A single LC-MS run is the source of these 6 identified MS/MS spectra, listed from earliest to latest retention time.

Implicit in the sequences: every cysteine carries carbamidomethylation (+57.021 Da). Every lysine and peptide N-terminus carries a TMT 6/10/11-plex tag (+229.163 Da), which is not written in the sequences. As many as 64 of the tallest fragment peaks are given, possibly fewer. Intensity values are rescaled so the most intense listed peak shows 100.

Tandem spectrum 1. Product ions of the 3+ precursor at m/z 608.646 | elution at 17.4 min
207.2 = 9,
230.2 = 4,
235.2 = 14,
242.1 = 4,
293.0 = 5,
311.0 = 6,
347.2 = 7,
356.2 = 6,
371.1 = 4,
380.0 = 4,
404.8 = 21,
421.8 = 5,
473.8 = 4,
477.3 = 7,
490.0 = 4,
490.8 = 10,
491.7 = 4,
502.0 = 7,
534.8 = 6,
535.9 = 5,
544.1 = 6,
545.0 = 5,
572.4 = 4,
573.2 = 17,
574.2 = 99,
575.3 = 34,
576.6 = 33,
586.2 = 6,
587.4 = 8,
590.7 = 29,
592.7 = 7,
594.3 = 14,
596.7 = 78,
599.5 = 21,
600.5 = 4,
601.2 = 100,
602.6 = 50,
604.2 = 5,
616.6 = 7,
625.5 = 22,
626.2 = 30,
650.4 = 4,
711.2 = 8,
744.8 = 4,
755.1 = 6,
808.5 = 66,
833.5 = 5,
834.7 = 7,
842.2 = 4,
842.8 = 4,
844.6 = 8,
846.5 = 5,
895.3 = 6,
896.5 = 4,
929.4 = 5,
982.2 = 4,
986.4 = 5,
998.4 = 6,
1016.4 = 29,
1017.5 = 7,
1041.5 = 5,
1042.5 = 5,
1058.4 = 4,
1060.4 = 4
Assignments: y5 at 477.3; y6 at 574.2; y7 at 711.2; y8 at 808.5; y8(2+) at 404.8; y9 at 895.3; b5 at 601.2; b9 at 929.4; b10 at 1016.4; b12(2+) at 626.2; b10-18 at 998.4; a5 at 573.2; precursor-18(3+) at 602.6; y6 iso1 at 575.3; b10 iso1 at 1017.5
Peptide matches:
  TGGGVPGSSSPHPGTGSR (99%)

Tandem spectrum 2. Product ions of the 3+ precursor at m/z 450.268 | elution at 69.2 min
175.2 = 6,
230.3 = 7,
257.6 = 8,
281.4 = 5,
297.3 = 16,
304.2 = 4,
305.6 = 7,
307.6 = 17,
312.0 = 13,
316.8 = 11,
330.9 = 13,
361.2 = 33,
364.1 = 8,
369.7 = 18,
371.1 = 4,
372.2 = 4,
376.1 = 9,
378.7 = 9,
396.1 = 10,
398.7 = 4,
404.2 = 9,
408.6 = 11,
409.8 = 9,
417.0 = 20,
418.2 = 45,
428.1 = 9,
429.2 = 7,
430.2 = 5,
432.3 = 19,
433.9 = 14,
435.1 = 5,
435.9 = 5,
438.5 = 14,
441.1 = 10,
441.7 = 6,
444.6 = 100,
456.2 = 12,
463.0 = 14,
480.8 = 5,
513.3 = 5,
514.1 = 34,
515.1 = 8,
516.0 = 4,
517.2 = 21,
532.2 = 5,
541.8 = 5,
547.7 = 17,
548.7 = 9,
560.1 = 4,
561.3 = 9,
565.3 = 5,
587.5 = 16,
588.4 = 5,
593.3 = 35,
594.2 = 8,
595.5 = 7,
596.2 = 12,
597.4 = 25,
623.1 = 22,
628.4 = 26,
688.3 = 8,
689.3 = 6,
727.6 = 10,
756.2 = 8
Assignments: y2 at 304.2; y3 at 417.0; y4 at 514.1; y4(2+) at 257.6; y6 at 756.2; y6(2+) at 378.7; b2 at 456.2; b3 at 593.3; b3(2+) at 297.3; b4(2+) at 361.2; b5(2+) at 418.2; a3 at 565.3; y4 iso1 at 515.1; b3 iso1 at 594.2
Peptide matches:
  LLHQNPLER (98%)

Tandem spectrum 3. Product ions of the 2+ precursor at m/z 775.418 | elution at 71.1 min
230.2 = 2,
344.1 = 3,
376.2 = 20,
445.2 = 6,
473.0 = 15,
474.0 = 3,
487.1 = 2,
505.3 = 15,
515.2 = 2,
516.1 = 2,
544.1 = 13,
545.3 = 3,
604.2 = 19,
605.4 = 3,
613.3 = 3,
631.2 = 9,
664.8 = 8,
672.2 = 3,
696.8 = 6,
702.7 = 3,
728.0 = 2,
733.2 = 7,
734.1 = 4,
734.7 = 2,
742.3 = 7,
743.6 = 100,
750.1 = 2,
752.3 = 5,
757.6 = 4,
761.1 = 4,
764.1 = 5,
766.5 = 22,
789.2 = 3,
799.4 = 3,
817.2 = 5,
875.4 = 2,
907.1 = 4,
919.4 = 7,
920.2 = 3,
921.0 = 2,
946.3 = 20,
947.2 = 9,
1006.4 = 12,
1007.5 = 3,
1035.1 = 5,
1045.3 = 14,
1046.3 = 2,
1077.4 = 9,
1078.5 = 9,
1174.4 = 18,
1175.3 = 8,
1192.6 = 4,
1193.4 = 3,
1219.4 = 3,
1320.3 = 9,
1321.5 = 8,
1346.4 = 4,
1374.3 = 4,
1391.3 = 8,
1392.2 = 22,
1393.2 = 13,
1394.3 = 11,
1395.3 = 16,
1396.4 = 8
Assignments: y1 at 376.2; y2 at 505.3; y3 at 604.2; y4 at 733.2; y5 at 919.4; y6 at 1006.4; y7 at 1077.4; b2 at 344.1; b3 at 473.0; b4 at 544.1; b5 at 631.2; b6 at 817.2; b7 at 946.3; b8 at 1045.3; b9 at 1174.4; y2-18 at 487.1; b5-18 at 613.3; a3 at 445.2; a4 at 516.1; precursor-18(2+) at 766.5; b3 iso1 at 474.0; b4 iso1 at 545.3; y3 iso1 at 605.4; b7 iso1 at 947.2; y6 iso1 at 1007.5; b8 iso1 at 1046.3; b9 iso1 at 1175.3
Peptide matches:
  GGEASWEVEK (99%)

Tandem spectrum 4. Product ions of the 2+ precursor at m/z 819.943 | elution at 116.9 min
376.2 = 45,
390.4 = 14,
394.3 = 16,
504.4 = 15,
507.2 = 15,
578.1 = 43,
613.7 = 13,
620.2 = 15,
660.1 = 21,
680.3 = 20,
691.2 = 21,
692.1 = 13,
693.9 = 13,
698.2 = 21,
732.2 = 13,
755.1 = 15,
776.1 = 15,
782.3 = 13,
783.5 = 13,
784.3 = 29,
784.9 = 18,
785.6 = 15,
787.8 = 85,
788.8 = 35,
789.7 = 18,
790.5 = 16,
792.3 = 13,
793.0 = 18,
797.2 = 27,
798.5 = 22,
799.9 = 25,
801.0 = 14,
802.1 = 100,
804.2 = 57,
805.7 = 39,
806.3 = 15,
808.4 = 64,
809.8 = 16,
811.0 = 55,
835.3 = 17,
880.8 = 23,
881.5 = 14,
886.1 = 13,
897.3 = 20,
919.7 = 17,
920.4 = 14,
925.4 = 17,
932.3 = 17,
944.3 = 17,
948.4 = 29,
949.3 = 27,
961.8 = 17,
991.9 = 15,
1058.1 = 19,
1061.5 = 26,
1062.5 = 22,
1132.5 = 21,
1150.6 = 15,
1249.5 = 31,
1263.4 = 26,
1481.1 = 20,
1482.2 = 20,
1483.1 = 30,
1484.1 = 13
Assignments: y1 at 376.2; y2 at 507.2; y5 at 835.3; y6 at 948.4; y7 at 1061.5; y9 at 1249.5; b3 at 578.1; b4 at 691.2; b5 at 804.2; b6 at 932.3; b8 at 1132.5; b9 at 1263.4; precursor-18(2+) at 811.0
Peptide matches:
  CGMILQEAMK (99%)

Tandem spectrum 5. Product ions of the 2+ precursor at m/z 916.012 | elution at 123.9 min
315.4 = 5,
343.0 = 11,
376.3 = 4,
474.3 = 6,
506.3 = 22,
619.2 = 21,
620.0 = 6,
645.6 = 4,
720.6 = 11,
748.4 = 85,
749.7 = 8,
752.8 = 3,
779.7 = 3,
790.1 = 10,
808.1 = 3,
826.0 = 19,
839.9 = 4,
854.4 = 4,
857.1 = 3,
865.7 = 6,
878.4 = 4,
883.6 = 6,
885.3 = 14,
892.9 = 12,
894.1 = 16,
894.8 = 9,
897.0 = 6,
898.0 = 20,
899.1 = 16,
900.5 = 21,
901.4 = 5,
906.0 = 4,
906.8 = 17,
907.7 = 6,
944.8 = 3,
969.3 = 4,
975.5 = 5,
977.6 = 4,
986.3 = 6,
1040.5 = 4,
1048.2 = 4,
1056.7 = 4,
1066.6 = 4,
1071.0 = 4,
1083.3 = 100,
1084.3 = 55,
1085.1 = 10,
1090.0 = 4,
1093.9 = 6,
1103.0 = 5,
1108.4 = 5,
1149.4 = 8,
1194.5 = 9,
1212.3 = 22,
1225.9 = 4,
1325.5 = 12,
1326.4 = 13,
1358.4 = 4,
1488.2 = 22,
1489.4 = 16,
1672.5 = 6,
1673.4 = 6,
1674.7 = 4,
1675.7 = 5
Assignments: y10 at 986.3; y11 at 1083.3; y12 at 1212.3; y13 at 1325.5; b1 at 343.0; b2 at 506.3; b3 at 619.2; b4 at 748.4; y10-17 at 969.3; y12-18 at 1194.5; b6-17 at 885.3; precursor-18(2+) at 906.8; b3 iso1 at 620.0; y11 iso1 at 1084.3; y13 iso1 at 1326.4
Peptide matches:
  IYLEPGPASTSLTPR (90%)

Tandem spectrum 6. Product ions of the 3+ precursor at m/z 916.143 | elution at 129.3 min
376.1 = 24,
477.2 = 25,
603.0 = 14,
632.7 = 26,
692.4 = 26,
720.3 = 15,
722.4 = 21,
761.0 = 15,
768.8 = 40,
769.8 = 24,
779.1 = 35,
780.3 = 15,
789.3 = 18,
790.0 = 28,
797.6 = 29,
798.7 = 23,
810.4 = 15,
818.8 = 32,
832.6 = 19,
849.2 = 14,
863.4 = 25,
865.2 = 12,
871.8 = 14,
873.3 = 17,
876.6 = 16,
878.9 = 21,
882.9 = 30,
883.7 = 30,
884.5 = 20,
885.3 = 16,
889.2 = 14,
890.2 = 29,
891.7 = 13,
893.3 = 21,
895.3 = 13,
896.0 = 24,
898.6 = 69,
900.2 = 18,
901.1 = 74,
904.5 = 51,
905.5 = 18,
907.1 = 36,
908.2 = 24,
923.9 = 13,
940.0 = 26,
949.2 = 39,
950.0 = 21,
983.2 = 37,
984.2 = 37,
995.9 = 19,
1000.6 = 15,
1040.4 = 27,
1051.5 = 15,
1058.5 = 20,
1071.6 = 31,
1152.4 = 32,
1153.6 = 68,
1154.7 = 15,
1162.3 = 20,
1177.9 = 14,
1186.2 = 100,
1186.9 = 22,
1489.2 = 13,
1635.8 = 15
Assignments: y1 at 376.1; y2 at 477.2; y4 at 692.4; y5 at 779.1; y15(2+) at 882.9; b5 at 720.3; b9 at 1152.4; b13(2+) at 768.8; b14 at 1635.8; b14(2+) at 818.8; b16(2+) at 949.2; b17(2+) at 984.2; b19(2+) at 1071.6; b21(2+) at 1186.2; b16-18(2+) at 940.0; y5 iso1 at 780.3
Peptide matches:
  NYGGVYVGLPSEAVNM(+15.99)ASSQTK (90%)

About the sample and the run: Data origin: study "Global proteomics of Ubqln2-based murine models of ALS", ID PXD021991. Species listed for the study: Homo sapiens and Mus musculus. Sample details: material: hippocampus; tmt channels: Ubqln2 knockout and wild type littermates mixed; method: TMT10-plex SPS-MS3, Orbitrap Fusion; fraction: 11. Protease: trypsin. Peptide fragmentation: CID. Fragment tolerance: 0.5 m/z.